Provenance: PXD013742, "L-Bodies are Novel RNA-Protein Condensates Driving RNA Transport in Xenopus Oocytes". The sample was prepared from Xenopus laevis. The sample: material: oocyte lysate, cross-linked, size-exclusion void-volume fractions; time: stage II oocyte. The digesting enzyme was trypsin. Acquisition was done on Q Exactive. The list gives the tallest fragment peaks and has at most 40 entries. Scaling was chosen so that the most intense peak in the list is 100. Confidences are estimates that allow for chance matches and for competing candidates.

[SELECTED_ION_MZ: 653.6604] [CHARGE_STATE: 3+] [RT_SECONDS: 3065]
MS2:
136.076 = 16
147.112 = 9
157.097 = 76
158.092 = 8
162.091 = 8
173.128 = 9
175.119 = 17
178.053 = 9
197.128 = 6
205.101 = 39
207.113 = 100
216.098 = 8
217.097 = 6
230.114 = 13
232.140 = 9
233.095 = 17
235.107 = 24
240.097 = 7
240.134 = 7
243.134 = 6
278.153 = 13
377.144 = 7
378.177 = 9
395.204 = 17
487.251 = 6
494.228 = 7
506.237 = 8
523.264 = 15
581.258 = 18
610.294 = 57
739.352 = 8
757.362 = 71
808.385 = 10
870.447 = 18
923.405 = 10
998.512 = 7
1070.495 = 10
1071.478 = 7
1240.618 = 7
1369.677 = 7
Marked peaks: 136.076 (immonium Y), 158.092 (y1-NH3), 175.119 (y1), 205.101 (a2), 207.113 (int FS-CO), 216.098 (int SQ), 217.097 (int FS-H2O), 230.114 (int TQ), 232.140 (y2), 233.095 (b2), 235.107 (int FS), 243.134 (int EL), 378.177 (y3-NH3), 395.204 (y3), 487.251 (int TQKE), 506.237 (y4-NH3), 523.264 (y4), 610.294 (y5), 739.352 (y6-H2O), 757.362 (y6), 870.447 (y7), 998.512 (y8), 1369.677 (y11)
Putative peptide: TMTQKELEQLFSQYGR
Confidence: secure
Modifications: none | Monoisotopic mass: 1957.9568 Da | Precursor error: +1.3 ppm | Share of listed intensity explained: 69% | Stretches of unproven order: T1-M2, T3-K5, E6-E8